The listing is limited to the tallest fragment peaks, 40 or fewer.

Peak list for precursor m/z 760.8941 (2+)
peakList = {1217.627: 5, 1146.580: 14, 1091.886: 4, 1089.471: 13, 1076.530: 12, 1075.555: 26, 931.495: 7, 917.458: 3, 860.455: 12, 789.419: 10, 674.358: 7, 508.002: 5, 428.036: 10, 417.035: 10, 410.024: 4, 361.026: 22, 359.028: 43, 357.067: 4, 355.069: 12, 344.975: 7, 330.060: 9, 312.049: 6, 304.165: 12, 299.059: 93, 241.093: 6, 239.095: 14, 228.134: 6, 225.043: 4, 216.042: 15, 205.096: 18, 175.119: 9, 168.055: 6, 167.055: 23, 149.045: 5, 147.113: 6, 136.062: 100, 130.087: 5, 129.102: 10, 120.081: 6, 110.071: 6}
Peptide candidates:
1) FGVAAGSAATINQGTR 70%
2) FGVAAGSAATLNQGTR 25%
The sequence fits with Ile and with Leu.
Assignments for the leading candidate: 120.081 is imm(F), 175.119 is y1, 205.096 is b2, 304.165 is b3, 789.419 is y7, 860.455 is y8, 931.495 is y9, 1075.555 is y11, 1146.580 is y12, 1217.627 is y13

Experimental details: The sample was digested using trypsin.